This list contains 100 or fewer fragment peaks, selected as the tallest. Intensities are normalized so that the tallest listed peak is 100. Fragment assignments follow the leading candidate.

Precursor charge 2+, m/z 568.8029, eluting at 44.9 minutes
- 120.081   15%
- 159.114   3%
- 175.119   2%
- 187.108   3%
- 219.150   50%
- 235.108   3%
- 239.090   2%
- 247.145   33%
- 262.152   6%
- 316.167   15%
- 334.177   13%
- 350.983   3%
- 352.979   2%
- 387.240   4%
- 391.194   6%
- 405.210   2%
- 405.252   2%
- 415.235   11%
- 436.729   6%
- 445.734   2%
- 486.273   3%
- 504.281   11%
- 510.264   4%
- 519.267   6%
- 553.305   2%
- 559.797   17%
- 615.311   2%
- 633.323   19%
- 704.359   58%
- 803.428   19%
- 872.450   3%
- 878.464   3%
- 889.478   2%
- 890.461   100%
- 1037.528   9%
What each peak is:
- y8, 890.461
- y6, 704.359
- a2, 219.150
- b2, 247.145
- b6, 633.323
- y7, 803.428
- prec-H2O^2, 559.797
- immonium F, 120.081
- b3-H2O, 316.167
- b3, 334.177
- b5, 504.281
- b4-H2O, 415.235
- y9, 1037.528
- y2, 262.152
- y3, 391.194
- y8-H2O^2, 436.729
- y9^2, 519.267
- y9-H2O^2, 510.264
- int(SV-CO), 159.114
- int(FS), 235.108
- b5-H2O, 486.273
- y8-H2O, 872.450
- int(SV), 187.108
- b6-H2O, 615.311
- y1, 175.119
- y8^2, 445.734
Candidate: VFSVAELQ(deam)SR
How sure: 99%
Modified residues: deamidation on Q8 | Monoisotopic mass: 1135.5873 Da | Precursor error: +3.4 ppm | Order taken from the database: none

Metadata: Taxonomy: Homo sapiens. Protein digestion was performed with trypsin. Fragmentation | HCD.